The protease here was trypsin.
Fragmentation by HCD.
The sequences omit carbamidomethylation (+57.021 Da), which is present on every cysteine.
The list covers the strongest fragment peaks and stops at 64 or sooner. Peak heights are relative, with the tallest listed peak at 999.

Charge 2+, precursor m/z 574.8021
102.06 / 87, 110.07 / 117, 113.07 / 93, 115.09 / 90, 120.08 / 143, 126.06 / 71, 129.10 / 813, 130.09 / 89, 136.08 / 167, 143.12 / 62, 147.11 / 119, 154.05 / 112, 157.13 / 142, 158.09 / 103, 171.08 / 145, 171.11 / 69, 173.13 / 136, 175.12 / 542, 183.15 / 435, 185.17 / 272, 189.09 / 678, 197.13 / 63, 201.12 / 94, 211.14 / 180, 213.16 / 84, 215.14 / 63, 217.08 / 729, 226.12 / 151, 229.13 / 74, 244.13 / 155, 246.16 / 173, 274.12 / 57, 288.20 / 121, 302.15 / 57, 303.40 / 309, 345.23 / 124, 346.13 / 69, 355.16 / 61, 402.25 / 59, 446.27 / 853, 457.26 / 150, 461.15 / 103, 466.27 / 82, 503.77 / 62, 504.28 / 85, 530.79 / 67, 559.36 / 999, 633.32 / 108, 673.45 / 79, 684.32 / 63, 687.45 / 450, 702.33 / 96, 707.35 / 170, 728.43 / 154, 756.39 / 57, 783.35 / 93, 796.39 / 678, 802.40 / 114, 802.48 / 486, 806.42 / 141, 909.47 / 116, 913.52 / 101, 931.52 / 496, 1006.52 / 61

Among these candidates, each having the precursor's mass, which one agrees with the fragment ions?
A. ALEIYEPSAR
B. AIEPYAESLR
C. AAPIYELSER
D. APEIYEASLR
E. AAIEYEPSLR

C
Compare the matched b and y ions: 2 for A, 3 for B, 7 for C, 3 for D and 4 for E.

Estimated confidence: very high, 99%
What each peak is: 796.39 = y6, 175.12 = y1, 136.08 = Imm-Y, 909.47 = y7, 633.32 = y5, 158.09 = y1-17, 115.09 = a2, 102.06 = Imm-E, 504.28 = y4, 503.77 = y8^2+, 1006.52 = y8